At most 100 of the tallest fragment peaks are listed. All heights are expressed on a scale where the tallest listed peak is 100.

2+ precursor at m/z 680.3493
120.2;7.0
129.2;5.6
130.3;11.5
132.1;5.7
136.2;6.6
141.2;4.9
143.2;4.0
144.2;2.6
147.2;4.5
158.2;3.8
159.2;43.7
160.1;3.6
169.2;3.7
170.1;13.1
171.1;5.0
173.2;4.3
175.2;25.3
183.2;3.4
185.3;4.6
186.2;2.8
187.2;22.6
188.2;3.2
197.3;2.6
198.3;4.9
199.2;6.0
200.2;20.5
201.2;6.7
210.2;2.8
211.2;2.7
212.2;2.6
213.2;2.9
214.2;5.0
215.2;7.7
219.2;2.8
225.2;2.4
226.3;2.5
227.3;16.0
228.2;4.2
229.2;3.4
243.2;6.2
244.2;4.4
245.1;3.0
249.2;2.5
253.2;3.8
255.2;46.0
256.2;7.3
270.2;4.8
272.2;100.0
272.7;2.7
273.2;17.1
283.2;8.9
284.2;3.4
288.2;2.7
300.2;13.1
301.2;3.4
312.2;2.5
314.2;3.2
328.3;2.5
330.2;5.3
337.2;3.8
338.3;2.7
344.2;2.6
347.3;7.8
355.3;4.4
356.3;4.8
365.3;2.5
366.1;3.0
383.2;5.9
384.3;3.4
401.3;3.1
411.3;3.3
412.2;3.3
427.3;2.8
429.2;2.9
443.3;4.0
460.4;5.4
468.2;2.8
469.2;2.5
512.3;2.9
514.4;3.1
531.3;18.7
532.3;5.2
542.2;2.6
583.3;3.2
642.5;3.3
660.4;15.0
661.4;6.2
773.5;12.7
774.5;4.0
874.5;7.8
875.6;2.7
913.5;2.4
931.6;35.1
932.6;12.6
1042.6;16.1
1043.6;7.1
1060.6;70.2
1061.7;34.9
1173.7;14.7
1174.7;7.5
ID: WIEGTIEALGDR - 99%
PTMs: none
Calculated monoisotopic mass: 1358.6830 Da
Error: +0.7 ppm
Intensity explained: 51%
Measured neutral mass: 1358.684 Da
Stretches of unproven order: G10-D11
Matched peaks: 158.2: y1-NH3+, 175.2: y1+, 272.2: a2+, 283.2: b2-NH3+, 300.2: b2+, 330.2: y3-NH3+, 347.3: y3+, 401.3: a3+, 411.3: b3-H2O+, 429.2: b3+, 443.3: y4-NH3+, 460.4: y4+, 468.2: b4-H2O+, 514.4: y5-NH3+, 531.3: y5+, 532.3: y5+ iso1, 642.5: y6-H2O+, 660.4: y6+, 661.4: y6+ iso1, 773.5: y7+, 774.5: y7+ iso1, 874.5: y8+, 875.6: y8+ iso1, 931.6: y9+, 932.6: y9+ iso1, 1042.6: y10-H2O+ or a10+, 1060.6: y10+, 1061.7: y10+ iso1, 1173.7: y11+, 1174.7: y11+ iso1

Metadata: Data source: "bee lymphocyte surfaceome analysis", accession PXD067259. The material is from Apis mellifera. The study maps the cell surface proteome (surfaceome) of honey bee hemocytes to catalogue proteins that mediate immune cell interactions. Hemocytes were shaved with trypsin to release surface peptides, which were analysed by shotgun proteomics alongside transcriptomics. The sample: material: hemocytes; extract: cell-surface tryptic shaving peptides. Digested with trypsin. Spectra from Orbitrap Exploris 240, fragmentation method HCD. Fragments were measured at unit resolution, so match them within 0.5 m/z.